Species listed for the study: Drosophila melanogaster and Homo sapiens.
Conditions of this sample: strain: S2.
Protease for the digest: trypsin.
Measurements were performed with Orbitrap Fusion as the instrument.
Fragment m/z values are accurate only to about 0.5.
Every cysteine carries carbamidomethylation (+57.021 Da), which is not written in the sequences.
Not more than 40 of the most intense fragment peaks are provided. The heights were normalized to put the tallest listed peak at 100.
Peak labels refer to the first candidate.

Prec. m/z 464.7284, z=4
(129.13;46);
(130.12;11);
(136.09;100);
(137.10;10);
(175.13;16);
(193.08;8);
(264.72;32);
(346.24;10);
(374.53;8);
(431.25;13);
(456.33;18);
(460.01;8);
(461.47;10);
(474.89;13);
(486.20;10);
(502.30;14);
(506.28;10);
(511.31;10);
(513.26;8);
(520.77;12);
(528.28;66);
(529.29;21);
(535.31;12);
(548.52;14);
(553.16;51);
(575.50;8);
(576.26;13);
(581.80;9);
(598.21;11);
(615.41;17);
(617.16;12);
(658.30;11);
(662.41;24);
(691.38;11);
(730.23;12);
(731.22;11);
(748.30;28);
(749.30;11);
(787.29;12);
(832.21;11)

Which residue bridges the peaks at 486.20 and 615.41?
That is a gap of 129.21, so it matches glutamate (E) (residue mass 129.04).

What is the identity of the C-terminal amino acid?
Arginine, R.

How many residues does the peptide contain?
A total of 15 residues.

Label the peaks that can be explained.
imm. Y at 136.09 | y1 at 175.13 | y4^2 at 264.72 | y5^2 at 346.24 | y6^2 at 374.53 | y3 at 431.25 | y7^2 at 456.33 | b4 at 486.20 | y4-NH3 at 511.31 | y8^2 at 513.26 | y4 at 528.28 | y4 13C at 529.29 | y14^3 at 581.80 | b5 at 615.41 | y5 at 691.38 | b6 at 730.23 | y6 at 748.30 | y6 13C at 749.30

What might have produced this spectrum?
LTRDEDTNYGYPQKR
Confidence: high, 99%

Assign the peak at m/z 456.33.
The peak at m/z 456.33 comes from y7^2, that is, the last 7 residues (YGYPQKR), charge 2+.

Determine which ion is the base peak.
The annotation at m/z 136.09 is imm. Y, which stands for the immonium ion of tyrosine.